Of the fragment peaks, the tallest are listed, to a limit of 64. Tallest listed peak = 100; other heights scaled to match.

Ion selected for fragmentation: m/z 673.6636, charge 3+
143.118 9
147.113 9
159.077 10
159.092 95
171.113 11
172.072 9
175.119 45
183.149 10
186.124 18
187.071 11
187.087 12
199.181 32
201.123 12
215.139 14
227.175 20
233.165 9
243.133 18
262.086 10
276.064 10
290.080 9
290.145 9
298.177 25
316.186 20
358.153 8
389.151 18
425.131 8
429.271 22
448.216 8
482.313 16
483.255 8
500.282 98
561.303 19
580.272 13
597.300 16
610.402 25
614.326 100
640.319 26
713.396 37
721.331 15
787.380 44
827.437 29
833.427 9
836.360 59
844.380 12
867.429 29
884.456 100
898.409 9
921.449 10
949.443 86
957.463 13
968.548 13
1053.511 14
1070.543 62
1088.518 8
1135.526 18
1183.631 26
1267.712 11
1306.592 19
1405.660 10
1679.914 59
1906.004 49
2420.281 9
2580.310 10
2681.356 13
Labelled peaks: y1 +R = 175.119, y2 +D = 290.145, y4 +PI = 500.282, y5 +N = 614.326, y6 +V = 713.396, y7 +N = 827.437, y8 +G = 884.456, y9 +W = 1070.543, y10 +L = 1183.631, b2 +KG = 186.124, b4 +DF = 448.216, b5 +I = 561.303, b6 +C(cam) = 721.331, b7 +D = 836.360, b8 +L = 949.443, b9 +W = 1135.526, b11 +GN = 1306.592, b12 +V = 1405.660, y4-NH3 = 483.255, y5-NH3 = 597.300, y8-NH3 = 867.429, y9-NH3 = 1053.511, a8 = 921.449, GN internal = 172.072, C(cam)D internal = 276.064, WGN internal = 358.153, IC(cam)D internal = 389.151, W immonium = 159.092
Sequence: KGDFIC(cam)DLWGNVNPIDR
Probability correct: 99%
Other contenders: none close
Modifications: carbamidomethylation on C6 | Chemical formula: C89H135N25O27S | Theoretical neutral mass: 2017.9680 Da | Precursor mass error: +0.5 ppm | Neutral mass: 2017.969 Da | Order taken from the database: K1-G2, D3-F4, P14-I15

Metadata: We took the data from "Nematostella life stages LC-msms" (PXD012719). Sample origin: Nematostella vectensis. enzyme=trypsin. MS used: Q Exactive. These are deconvoluted peaks, so an ion of higher charge, the precursor included, can appear at its 1+ m/z.